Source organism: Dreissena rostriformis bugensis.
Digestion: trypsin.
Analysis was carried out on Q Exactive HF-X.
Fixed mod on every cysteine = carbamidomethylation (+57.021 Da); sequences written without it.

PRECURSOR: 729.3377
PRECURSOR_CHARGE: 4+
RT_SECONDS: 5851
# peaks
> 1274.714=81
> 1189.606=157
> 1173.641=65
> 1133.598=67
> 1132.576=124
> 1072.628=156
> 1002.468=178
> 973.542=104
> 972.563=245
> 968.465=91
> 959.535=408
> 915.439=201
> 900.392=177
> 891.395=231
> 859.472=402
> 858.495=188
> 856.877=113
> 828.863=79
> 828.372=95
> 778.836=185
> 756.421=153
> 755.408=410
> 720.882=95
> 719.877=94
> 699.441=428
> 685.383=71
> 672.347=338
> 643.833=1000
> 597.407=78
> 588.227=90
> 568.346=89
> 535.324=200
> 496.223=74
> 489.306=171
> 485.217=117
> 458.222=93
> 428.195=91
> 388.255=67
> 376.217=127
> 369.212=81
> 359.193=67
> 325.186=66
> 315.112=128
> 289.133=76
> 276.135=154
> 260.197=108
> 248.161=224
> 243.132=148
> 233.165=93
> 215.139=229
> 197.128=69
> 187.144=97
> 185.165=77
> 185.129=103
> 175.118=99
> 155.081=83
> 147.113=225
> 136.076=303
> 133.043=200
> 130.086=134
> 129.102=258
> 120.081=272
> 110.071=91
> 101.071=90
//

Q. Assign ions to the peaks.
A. 755.41 y6 | 136.08 imm Y | 120.08 imm F | 129.10 y1-H2O | 891.40 y23³⁺ | 215.14 a2 | 147.11 y1 | 915.44 y7 | 133.04 imm C(cam) | 535.32 y4 | 778.84 b13²⁺ | 1002.47 y8 | 900.39 b16²⁺ | 243.13 b2 | 130.09 y1-NH3 | 856.88 b15²⁺ | 260.20 y2 | 828.37 b14²⁺ | 458.22 b4 | 428.20 internal PIGC | 110.07 imm H | 101.07 imm Q | 388.26 y3

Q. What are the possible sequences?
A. LESQCKPIGCHMDVGSLSCGYFQIK [99%]

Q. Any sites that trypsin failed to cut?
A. Zero missed sites.